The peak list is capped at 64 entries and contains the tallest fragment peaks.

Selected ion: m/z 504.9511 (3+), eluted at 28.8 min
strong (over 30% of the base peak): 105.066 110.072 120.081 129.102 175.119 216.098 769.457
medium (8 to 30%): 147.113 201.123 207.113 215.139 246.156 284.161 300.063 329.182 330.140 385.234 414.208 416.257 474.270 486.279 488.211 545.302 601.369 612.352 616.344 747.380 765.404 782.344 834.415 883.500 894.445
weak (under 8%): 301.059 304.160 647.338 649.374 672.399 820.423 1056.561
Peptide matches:
* SQLSTINPAGKPTAK [99%]
Modifications: none
Molecular formula: C65H113N19O22
Precursor mass error: +0.5 ppm
Species: Mus musculus
Order not fixed by the main ion series: S1-Q2, S4-I6, G10-K11, P12-A14
Ions assigned: 147.11 y1+ | 416.26 y4+ | 601.37 y6+ | 672.40 y7+ | 769.46 y8+ | 385.23 y8++ | 883.50 y9+ | 649.37 y13++ | 216.10 b2+ | 329.18 b3+ | 129.10 y1-H2O+ | 201.12 y2-NH3+

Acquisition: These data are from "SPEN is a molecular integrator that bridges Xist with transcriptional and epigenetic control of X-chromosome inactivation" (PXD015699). The sample comes from Mus musculus. Sample conditions: material: nuclear extract; extract: GFP-trap immunoprecipitate. The enzyme used for digestion was trypsin. The spectra come from Q Exactive HF-X, and fragmentation was by HCD.